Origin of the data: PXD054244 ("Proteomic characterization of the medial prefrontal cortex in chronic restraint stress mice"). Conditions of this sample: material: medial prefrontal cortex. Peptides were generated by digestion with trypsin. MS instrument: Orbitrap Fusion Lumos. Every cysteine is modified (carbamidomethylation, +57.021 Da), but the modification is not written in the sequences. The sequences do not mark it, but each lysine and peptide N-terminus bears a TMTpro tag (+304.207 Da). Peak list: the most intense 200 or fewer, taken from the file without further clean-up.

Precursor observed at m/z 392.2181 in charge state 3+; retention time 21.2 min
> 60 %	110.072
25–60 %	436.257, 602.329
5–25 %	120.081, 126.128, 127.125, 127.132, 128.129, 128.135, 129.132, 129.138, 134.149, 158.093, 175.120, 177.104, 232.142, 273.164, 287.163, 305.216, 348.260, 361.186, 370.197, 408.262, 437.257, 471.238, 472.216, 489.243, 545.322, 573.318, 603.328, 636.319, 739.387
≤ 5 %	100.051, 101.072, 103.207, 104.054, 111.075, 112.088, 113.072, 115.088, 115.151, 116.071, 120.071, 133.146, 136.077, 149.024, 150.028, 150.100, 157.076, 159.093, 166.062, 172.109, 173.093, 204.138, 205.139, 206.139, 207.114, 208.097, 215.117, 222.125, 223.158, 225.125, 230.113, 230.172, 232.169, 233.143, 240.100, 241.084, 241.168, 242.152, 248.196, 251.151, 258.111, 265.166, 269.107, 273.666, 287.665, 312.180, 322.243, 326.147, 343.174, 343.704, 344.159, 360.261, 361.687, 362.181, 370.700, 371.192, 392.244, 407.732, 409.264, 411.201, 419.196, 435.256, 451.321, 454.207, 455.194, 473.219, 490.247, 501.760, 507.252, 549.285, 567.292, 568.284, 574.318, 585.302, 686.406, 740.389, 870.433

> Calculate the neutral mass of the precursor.
M = (m/z − 1.00728) × 3 = 1173.632 Da.

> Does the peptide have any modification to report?
Nope.

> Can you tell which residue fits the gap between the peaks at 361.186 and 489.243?
The two peaks differ by 128.057; this matches glutamine (Q), residue mass 128.059.

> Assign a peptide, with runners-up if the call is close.
MHLQEGR
Probability correct: 0.99

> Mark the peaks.
110.072 → immonium H
436.257 → b1
602.329 → y5
489.243 → y4
127.132 → reporter ion
129.138 → reporter ion
408.262 → a1
128.135 → reporter ion
134.149 → reporter ion
127.125 → reporter ion
232.142 → y2
128.129 → reporter ion
126.128 → reporter ion
129.132 → reporter ion
573.318 → b2
305.216 → cleaved tag
472.216 → y4-NH3
739.387 → y6
175.120 → y1
361.186 → y3
545.322 → a2
158.093 → y1-NH3
287.163 → b2^2
603.328 → y5+i
437.257 → b1+i
370.197 → y6^2
471.238 → y4-H2O
215.117 → y2-NH3
242.152 → int LQ
112.088 → immonium R-NH3
251.151 → int HL
740.389 → y6+i
223.158 → int HL-CO
111.075 → immonium H+i
490.247 → y4+i
104.054 → immonium M
473.219 → y4-NH3+i
343.174 → y3-H2O
101.072 → immonium Q
258.111 → int QE
344.159 → y3-NH3
370.700 → y6^2+i
409.264 → a1+i
287.665 → b2^2+i
343.704 → b3^2
574.318 → b2+i
233.143 → y2+i
240.100 → int QE-H2O
133.146 → reporter ion
230.113 → int QE-CO
686.406 → b3
407.732 → b4^2
585.302 → y5-NH3
371.192 → int LQE

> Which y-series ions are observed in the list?
y1, y2, y3, y4, y5 and y6.

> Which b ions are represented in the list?
b1, b2, b3 and b4.

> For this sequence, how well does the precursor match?
Using the theoretical m/z of 392.2156, one obtains an error of +6.4 ppm.